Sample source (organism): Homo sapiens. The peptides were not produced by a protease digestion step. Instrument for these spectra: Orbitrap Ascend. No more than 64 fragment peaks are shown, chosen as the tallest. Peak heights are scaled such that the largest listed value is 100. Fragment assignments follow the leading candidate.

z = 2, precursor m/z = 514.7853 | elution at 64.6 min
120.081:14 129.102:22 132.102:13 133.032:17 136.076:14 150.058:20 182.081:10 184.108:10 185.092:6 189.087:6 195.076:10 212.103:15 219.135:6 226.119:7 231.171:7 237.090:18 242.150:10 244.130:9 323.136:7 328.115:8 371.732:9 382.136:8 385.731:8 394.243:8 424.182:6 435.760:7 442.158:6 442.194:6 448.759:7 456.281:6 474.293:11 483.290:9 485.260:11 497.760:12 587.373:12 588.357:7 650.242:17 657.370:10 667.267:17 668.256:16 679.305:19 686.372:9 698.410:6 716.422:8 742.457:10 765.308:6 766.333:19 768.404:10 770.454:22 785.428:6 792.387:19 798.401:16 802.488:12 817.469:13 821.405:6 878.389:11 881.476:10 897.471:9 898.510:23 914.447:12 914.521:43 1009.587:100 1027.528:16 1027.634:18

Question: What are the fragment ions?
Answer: {"y1 +L": 132.102, "y2 +V": 231.171, "y4 +DK": 474.293, "y5 +I": 587.373, "y6 +E": 716.422, "y7 +T": 817.469, "y8 +P": 914.521, "b2 +NP": 212.103, "b4 +TE": 442.194, "b7 +IDK": 798.401, "b8 +V": 897.471, "y4-H2O": 456.281, "y6-H2O": 698.410, "y8-H2O++": 448.759, "b2-NH3": 195.076, "b4-H2O": 424.182, "a2": 184.108}

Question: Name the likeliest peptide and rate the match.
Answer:
1) NPTEIDKVL: 99%

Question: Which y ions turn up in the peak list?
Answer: y1, y2, y4, y5, y6, y7 and y8.

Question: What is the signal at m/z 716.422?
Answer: m/z 716.422 is identified as y6, representing the last 6 residues (EIDKVL), charge 1+.

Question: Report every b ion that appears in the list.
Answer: b2, b4, b7 and b8.

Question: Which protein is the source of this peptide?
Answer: Zinc finger protein 337 (ZNF337, Q9Y3M9), residues 161 to 169.